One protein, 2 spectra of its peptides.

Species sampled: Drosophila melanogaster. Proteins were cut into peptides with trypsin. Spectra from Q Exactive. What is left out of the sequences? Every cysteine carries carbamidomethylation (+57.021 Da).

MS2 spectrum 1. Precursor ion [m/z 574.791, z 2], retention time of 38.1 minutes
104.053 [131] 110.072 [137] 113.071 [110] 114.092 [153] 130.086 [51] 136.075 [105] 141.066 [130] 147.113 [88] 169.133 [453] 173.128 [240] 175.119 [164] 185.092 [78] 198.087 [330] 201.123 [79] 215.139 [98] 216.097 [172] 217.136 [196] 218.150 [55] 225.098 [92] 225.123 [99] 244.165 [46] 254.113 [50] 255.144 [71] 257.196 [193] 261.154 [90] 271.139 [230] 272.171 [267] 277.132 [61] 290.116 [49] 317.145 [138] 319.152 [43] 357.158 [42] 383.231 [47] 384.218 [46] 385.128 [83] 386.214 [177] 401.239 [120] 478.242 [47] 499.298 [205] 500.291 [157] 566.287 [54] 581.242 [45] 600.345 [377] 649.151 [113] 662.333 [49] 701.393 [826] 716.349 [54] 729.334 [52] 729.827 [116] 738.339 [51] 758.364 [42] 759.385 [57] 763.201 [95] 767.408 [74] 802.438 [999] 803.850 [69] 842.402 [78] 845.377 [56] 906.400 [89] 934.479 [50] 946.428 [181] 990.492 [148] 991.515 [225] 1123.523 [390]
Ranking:
1. GTGMTTTINPR	99%
Fragment assignments:
imm M: 104.053
b2-18: 141.066
y1: 175.119
b3-18: 198.087
int. TI: 215.139
b3: 216.097
y2-17: 255.144
y2: 272.171
int. TGM: 290.116
y3: 386.214
y4: 499.298
y5: 600.345
y6: 701.393
y7: 802.438
y9: 990.492

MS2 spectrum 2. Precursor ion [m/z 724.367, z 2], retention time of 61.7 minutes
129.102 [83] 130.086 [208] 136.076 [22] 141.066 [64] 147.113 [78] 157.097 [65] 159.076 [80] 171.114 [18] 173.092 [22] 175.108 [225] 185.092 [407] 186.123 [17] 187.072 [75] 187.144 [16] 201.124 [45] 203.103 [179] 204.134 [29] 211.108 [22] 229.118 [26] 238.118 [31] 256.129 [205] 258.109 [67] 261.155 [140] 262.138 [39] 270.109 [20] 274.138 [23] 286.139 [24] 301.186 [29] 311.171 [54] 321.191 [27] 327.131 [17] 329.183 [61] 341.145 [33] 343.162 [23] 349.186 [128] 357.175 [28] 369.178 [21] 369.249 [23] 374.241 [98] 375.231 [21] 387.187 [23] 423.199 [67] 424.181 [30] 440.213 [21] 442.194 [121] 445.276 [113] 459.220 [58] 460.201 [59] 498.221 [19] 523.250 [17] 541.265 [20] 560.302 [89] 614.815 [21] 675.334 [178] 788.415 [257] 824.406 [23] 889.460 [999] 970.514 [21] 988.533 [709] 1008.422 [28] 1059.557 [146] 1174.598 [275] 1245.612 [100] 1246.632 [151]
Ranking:
1. TTAN(deam)AVTLDDALGGK	99%
Fragment assignments:
y1-18: 129.102
y1-17: 130.086
y1: 147.113
int. AN(deam)-28: 159.076
int. AV: 171.114
int. TA: 173.092
a2: 175.108
b2-18: 185.092
y2-18: 186.123
int. AN(deam): 187.072
int. VT: 201.124
b2: 203.103
y2: 204.134
int. LD: 229.118
b3-18: 256.129
int. AN(deam)A: 258.109
y3: 261.155
b3: 274.138
int. N(deam)AV: 286.139
int. AN(deam)AV: 357.175
y4: 374.241
int. N(deam)AVT: 387.187
b5-18: 442.194
y5: 445.276
b5: 460.201
b6-18: 541.265
y6: 560.302
y13-17^2+: 614.815
y7: 675.334
y8: 788.415
y9: 889.460
y10-18: 970.514
y10: 988.533
y11: 1059.557
y12: 1174.598
y13: 1245.612

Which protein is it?
Cytosol aminopeptidase (loopin-1, Q7K2S9).

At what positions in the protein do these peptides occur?
TTANAVTLDDALGGK (58-72), GTGMTTTINPR (489-499).

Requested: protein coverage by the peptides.
Residue count: 26 covered of 526 total (5%).